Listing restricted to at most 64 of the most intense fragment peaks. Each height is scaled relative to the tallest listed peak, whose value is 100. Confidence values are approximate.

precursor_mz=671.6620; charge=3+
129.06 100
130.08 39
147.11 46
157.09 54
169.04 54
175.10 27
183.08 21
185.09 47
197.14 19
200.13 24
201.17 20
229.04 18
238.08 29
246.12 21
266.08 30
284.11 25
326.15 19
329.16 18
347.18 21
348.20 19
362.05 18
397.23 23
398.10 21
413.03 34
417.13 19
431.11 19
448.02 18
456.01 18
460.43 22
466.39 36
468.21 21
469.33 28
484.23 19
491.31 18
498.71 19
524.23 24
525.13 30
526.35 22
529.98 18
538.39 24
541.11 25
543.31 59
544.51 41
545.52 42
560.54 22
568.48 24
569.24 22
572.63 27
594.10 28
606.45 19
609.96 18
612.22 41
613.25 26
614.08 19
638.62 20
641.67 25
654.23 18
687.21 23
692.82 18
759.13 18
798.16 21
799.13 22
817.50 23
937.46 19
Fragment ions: y1 at 147.11 | y2 at 246.12 | y3 at 347.18 | y5 at 543.31 | y8 at 937.46 | y8^2 at 469.33 | b2 at 185.09 | b3 at 284.11 | b4 at 413.03 | b5 at 484.23 | b6 at 612.22 | y1-H2O at 129.06 | y3-H2O at 329.16 | b3-H2O at 266.08 | a2 at 157.09
First choice: SPVEAKS[Phospho]PAEVKS[Phospho]PVTVK - 95%
Modified residues: phosphorylation on S7 and phosphorylation on S13
Monoisotopic mass: 2011.9632 Da
Precursor mass error: +0.5 ppm
Backbone bonds with an ion: 10 of 17
Species: Rattus norvegicus
Precursor neutral mass: 2011.964 Da
Stretches of unproven order: S1-P2, S7-E10, V11-S13, P14-V15

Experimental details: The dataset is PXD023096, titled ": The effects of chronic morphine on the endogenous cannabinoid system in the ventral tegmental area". Sample from Rattus norvegicus. The sample: strain: Sprague Dawley; material: ventral tegmental area tissue; extract: RIPA lysate, SDS-PAGE in-gel trypsin digest. The spectra were recorded on Orbitrap Fusion Lumos. Fragment tolerance: 0.5 m/z.